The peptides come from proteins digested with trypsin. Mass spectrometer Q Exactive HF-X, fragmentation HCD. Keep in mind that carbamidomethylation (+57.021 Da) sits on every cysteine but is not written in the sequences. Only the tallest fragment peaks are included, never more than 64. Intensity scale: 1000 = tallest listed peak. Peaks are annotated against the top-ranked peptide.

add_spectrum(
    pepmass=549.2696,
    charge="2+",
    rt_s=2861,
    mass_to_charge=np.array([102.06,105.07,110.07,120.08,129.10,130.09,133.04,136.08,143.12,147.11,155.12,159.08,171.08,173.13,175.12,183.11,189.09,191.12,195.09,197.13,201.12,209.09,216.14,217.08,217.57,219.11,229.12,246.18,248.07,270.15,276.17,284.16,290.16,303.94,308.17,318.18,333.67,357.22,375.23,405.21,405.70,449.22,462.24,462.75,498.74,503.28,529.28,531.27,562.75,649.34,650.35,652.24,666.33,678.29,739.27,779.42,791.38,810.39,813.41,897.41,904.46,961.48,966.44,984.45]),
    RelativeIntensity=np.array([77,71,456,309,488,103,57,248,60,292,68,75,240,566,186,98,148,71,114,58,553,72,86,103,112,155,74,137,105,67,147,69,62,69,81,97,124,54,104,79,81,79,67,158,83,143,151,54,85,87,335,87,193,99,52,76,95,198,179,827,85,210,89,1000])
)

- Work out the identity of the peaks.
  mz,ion
102.06,imm E
120.08,imm F
129.10,y1-H2O
130.09,y1-NH3
133.04,imm C(cam)
147.11,y1
173.13,a2
183.11,b2-H2O
201.12,b2
229.12,internal EV
246.18,y2
248.07,internal SC
270.15,b3-H2O
357.22,y3-H2O
375.23,y3
405.70,y6(2+)
449.22,y7(2+)
503.28,y4
650.35,y5
810.39,y6
897.41,y7
966.44,y8-H2O
984.45,y8

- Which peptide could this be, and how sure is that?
    ISSCFQEVK, 0.99

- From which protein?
  Chloride channel accessory 3B (Clca3b, E9PUL3), residues 424 to 432.

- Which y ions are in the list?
  y1, y2, y3, y4, y5, y6, y7 and y8.

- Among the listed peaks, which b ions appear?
  b2.

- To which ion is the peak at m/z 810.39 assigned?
  The ion at m/z 810.39 is y6, corresponding to the last 6 residues (CFQEVK), charge 1+.